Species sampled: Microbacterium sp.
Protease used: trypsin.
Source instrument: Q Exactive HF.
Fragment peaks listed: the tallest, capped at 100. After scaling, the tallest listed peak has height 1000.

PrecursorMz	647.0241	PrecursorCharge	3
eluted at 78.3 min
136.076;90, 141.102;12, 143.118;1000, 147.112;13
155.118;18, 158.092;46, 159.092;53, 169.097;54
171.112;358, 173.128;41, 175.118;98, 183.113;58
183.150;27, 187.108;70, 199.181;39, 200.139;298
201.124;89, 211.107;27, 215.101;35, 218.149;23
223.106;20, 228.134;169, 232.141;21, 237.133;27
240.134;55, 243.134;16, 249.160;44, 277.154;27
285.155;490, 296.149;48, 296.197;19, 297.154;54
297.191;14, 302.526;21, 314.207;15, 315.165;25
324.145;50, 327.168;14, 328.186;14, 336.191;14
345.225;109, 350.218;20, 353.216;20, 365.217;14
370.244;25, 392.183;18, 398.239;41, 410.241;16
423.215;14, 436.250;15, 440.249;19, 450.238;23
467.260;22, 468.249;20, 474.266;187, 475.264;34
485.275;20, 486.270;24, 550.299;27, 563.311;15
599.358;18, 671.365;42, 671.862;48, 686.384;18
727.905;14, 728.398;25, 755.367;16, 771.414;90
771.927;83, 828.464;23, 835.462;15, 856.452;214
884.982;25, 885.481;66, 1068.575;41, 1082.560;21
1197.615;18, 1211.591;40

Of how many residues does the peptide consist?
Peptide length = 18 residues.

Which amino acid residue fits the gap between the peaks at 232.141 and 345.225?
Between the peaks lies a gap of 113.084, matching leucine or isoleucine (L/I), for which the residue mass is 113.084.

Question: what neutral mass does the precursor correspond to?
M = (m/z − 1.00728) × 3 = 1938.050 Da.

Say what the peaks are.
143.118 = a2+, 285.155 = b3+, 171.112 = b2+, 200.139 = int IN-CO, 856.452 = y8+, 474.266 = y4+, 228.134 = int IN, 345.225 = y3+, 175.118 = y1+, 771.414 = y14++, 201.124 = int LS, 183.113 = int LS-H2O, 297.154 = int NLS-H2O, 671.862 = y12++ M+1, 158.092 = y1-NH3+, 671.365 = y12++, 398.239 = b4+, 173.128 = int LS-CO, 1211.591 = y11-NH3+, 550.299 = y10++, 315.165 = int NLS, 884.982 = y16++, 370.244 = a4+, 486.270 = int IESR, 467.260 = b5-H2O+, 1082.560 = y10-NH3+, 232.141 = y2+, 485.275 = b5+, 468.249 = b5-NH3+, 296.197 = int LSL-H2O, 243.134 = int IE, 314.207 = int LSL, 727.905 = y13++

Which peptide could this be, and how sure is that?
{"GINLSLIESRPIGDELGR": "99%"}

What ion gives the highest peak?
It is a2+ at m/z 143.118: the first 2 residues (GI), charge 1+, minus CO.

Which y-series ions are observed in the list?
y1, y2, y3, y4, y8, y10, y12, y13, y14 and y16.